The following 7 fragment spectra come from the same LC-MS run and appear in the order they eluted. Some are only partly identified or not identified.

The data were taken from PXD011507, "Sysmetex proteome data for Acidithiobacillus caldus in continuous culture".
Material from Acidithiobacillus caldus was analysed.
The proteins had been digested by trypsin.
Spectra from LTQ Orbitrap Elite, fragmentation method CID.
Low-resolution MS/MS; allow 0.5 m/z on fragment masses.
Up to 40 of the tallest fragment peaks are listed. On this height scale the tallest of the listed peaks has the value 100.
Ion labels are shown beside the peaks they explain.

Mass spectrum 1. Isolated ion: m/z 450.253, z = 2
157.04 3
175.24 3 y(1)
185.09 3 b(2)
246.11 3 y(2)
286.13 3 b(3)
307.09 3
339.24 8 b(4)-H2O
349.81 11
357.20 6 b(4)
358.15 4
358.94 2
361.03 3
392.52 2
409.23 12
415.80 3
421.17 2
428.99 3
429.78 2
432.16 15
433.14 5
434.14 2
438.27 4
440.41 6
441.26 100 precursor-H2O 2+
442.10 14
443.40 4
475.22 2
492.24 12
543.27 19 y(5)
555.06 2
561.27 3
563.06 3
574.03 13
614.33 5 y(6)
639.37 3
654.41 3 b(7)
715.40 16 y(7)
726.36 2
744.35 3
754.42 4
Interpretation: ALTAPEAAR (confidence 0.80) or none of these (confidence 0.20)
Precursor neutral mass: 898.491 Da

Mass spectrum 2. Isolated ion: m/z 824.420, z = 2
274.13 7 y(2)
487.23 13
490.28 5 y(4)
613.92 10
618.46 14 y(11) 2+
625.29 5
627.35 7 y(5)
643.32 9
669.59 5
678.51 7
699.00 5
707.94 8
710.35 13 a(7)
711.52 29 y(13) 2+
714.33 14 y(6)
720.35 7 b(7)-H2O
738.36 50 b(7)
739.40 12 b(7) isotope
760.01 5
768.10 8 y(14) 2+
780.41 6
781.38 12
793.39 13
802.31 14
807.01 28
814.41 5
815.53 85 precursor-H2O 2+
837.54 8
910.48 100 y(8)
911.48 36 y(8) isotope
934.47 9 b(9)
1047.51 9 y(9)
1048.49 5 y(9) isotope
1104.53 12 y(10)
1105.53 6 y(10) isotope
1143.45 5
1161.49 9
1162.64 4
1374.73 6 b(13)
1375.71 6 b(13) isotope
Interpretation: LLGEMGHPVSHSEVR (confidence 0.99)
Calculated monoisotopic mass: 1646.8199 Da
Precursor neutral mass: 1646.825 Da

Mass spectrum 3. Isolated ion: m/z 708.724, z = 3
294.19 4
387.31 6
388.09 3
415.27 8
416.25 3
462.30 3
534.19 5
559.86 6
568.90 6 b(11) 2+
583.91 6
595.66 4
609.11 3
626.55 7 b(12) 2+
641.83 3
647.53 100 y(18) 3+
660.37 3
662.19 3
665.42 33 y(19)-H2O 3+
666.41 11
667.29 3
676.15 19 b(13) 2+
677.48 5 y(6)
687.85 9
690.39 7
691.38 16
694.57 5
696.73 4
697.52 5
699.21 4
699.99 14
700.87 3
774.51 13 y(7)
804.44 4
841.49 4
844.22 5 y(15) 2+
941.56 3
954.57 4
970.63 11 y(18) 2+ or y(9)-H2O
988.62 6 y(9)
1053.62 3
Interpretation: IAPGVVERQSVDVPMQTGIK (confidence 0.90)
Calculated monoisotopic mass: 2123.1409 Da
Precursor neutral mass: 2123.150 Da

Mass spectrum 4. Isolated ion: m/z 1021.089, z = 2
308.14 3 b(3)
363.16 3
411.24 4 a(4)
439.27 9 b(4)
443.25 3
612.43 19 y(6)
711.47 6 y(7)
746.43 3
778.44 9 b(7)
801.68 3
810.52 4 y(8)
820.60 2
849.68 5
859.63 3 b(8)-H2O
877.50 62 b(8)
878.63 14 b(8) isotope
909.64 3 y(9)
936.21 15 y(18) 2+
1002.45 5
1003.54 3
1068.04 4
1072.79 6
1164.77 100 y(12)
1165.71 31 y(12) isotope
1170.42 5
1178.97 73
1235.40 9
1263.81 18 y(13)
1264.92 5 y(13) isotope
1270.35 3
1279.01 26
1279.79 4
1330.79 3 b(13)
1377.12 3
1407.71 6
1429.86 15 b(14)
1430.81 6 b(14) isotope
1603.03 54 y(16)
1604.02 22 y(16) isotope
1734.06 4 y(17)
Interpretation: LGHMPELVPSAVVVPAGIVR (confidence 0.99)
Calculated monoisotopic mass: 2040.1554 Da
Precursor neutral mass: 2040.163 Da

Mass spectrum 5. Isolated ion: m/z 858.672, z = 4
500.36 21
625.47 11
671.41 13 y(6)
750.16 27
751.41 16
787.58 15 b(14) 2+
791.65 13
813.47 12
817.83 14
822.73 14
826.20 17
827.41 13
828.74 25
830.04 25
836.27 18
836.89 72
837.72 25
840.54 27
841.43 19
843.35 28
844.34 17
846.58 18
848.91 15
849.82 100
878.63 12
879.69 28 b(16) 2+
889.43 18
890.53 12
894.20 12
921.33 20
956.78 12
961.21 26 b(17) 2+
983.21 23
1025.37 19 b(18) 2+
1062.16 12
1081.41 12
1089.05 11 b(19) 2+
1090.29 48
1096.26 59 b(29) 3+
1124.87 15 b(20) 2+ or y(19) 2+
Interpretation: GGFQPLHLHPVNFEALYQQAQQEQGQHTTQ (confidence 0.90)
Calculated monoisotopic mass: 3430.6443 Da
Precursor neutral mass: 3430.659 Da

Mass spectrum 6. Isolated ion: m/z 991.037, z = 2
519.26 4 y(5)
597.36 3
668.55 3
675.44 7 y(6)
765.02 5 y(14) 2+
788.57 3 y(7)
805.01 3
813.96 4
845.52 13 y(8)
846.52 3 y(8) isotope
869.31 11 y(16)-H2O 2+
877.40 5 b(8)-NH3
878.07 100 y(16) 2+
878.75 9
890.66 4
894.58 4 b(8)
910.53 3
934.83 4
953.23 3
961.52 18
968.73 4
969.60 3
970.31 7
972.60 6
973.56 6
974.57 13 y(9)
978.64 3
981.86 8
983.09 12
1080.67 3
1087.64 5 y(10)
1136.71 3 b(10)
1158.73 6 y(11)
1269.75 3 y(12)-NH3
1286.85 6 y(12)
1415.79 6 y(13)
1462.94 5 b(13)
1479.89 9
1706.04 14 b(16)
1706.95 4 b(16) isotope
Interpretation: LLPEIEQALEGLRAGDEK (confidence 0.99)
Calculated monoisotopic mass: 1980.0528 Da
Precursor neutral mass: 1980.059 Da

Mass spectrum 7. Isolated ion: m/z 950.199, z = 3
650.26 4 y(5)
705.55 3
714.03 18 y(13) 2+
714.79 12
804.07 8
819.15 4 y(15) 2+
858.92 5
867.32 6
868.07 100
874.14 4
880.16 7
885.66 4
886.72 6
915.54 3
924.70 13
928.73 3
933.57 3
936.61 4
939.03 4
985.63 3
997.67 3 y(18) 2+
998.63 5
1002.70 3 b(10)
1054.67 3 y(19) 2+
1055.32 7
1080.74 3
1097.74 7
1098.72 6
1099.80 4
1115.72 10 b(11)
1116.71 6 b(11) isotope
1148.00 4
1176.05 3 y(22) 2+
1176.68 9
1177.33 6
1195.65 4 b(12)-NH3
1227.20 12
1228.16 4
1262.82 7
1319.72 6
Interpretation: LVLATGGENFIPPIPGTDLHGVFSIRK (confidence 0.90)
Calculated monoisotopic mass: 2847.5647 Da
Precursor neutral mass: 2847.575 Da